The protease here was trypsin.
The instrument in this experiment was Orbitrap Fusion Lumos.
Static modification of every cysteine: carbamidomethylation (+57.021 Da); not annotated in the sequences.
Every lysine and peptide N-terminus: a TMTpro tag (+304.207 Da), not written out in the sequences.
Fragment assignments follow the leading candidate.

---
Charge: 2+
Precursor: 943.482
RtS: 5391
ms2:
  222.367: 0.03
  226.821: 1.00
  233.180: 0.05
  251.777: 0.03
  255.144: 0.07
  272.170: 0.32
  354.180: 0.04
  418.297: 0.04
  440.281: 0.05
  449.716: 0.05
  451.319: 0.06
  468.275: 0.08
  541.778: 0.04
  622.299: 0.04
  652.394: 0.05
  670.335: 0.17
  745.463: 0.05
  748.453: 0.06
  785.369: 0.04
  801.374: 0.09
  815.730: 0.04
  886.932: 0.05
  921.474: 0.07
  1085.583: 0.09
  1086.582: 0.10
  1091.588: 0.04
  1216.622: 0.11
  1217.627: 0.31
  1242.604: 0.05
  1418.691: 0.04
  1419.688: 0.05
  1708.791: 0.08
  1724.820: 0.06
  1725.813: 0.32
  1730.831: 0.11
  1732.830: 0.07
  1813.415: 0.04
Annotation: 272.170 = y2 | 1085.583 = y9 | 1216.622 = y10 | 1418.691 = y12 | 468.275 = b1 | 670.335 = b3 | 801.374 = b4 | 255.144 = y2-17 | 440.281 = a1 | 1086.582 = y9 iso1 | 1419.688 = y12 iso1
Best hit: YSDMPMLVMLEPR - fairly confident
PTMs: only the fixed ones | Bonds covered: 4 of 12 | Precursor neutral mass: 1884.949 Da | Order not shown by the fragments: S2-D3, P5-E11, P12-R13